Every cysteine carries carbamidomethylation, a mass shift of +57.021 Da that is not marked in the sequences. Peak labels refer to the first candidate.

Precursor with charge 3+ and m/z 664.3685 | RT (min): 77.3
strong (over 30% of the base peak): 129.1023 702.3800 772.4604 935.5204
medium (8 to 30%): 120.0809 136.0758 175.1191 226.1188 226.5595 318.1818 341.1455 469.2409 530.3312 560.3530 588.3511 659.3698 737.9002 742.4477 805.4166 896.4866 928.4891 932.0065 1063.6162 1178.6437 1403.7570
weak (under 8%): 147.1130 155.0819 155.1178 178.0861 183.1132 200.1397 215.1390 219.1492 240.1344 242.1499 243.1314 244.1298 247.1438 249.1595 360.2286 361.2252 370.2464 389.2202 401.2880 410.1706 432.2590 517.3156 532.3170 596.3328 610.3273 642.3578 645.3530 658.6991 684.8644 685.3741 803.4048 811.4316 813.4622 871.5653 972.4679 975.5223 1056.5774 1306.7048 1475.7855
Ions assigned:
y1: 175.1191
y3: 401.2880
y4: 530.3312
y5: 659.3698
y6: 772.4604
y7: 935.5204
y8: 1063.6162
y8²⁺: 532.3170
y9: 1178.6437
y10: 1306.7048
y11: 1403.7570
y11²⁺: 702.3800
y12²⁺: 737.9002
y13²⁺: 811.4316
y15²⁺: 896.4866
y16²⁺: 932.0065
b2: 200.1397
b4: 370.2464
b5: 517.3156
b6: 588.3511
b8: 813.4622
b9: 928.4891
b10: 1056.5774
b11²⁺: 610.3273
b2-NH3: 183.1132
b3-NH3: 240.1344
b3-H2O²⁺: 120.0809
a6: 560.3530
prec-NH3³⁺: 658.6991
PQ internal: 226.1188
AGL internal: 242.1499
DK internal: 244.1298
GLF internal: 318.1818
PQD internal: 341.1455
AGLF internal: 389.2202
PQDK internal: 469.2409
Imm-Y: 136.0758
Top candidate: KAGLFAPQDKYIEELLR (99%)
Mods: none
Chemical formula: C92H147N23O26
Theoretical neutral mass: 1990.0888 Da
Matched intensity: 67%
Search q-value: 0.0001

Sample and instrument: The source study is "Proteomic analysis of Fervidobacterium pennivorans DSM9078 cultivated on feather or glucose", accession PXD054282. The analysed material came from Fervidobacterium pennivorans DSM 9078. Experimental condition: strain: DSM 9078; genome: CP003260. The digest was prepared with trypsin. Data were collected on Orbitrap Exploris 480.